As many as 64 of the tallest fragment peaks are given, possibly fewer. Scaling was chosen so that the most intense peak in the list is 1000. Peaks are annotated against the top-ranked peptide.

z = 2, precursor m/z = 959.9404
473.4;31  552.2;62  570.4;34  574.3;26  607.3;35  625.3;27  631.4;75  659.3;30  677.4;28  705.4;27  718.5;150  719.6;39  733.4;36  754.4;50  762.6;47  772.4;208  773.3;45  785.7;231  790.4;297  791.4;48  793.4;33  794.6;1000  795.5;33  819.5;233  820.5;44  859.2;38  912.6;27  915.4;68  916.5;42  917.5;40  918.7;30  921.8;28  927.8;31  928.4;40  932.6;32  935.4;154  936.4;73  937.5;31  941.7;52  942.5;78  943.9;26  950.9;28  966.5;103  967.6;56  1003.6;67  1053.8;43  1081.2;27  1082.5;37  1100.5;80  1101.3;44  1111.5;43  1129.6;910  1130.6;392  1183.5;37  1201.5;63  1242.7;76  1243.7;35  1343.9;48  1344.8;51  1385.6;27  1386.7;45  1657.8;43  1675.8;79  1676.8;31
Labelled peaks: {"y5": 473.4, "y6": 574.3, "y7": 631.4, "y8": 718.5, "y9": 819.5, "y10": 966.5, "y11": 1129.6, "y12": 1242.7, "y13": 1343.9, "y15 2+": 794.6, "b6": 677.4, "b7": 790.4, "b9": 1100.5, "b10": 1201.5, "b16": 1675.8, "y11-H2O": 1111.5, "y15-H2O 2+": 785.7, "b6-H2O": 659.3, "b7-H2O": 772.4, "b8-H2O": 935.4, "b9-H2O": 1082.5, "b10-H2O": 1183.5, "b16-H2O": 1657.8, "y8 isotope": 719.6, "b7 isotope": 791.4, "y9 isotope": 820.5, "y10 isotope": 967.6, "b9 isotope": 1101.3, "y11 isotope": 1130.6, "y12 isotope": 1243.7, "y13 isotope": 1344.8, "b16 isotope": 1676.8}
Candidate peptides:
#1 SDEPM(ox)TLYFTSGTTGAPK (very strong, 99%)
PTMs: oxidation on M5
Intensity explained: 78%
Cleavages seen: 11 of 17
Precursor neutral mass: 1917.866 Da

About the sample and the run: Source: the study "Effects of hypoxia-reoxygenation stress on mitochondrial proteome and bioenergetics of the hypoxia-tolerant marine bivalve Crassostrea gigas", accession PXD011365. Species of origin: Magallana gigas. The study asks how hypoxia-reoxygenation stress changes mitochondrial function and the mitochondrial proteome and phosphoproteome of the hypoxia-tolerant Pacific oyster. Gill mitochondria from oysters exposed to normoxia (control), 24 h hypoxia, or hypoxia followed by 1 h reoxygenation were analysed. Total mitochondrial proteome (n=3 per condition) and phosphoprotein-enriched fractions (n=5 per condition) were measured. The sample: material: gill mitochondria; extract: phosphoprotein-enriched mitochondrial proteins. Cleaved with trypsin. Fragment m/z values are accurate only to about 0.5.